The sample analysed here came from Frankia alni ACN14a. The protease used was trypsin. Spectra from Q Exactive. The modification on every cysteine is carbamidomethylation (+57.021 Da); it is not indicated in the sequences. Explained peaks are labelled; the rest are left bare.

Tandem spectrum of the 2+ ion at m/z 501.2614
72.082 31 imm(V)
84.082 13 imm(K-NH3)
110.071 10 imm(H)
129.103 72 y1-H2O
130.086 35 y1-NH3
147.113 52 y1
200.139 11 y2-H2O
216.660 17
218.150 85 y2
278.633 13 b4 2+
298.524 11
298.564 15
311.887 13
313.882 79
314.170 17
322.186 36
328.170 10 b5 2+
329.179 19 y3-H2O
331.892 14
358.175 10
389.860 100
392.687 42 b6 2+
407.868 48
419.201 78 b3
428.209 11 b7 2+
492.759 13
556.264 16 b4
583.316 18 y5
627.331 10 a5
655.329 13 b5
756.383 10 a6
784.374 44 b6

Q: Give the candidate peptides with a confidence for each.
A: FRN[Deamidated]HVEAK - 99%

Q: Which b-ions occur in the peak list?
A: b3, b4, b5, b6 and b7.

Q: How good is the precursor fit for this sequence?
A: With a calculated m/z of 501.2618, the error comes to -0.8 ppm.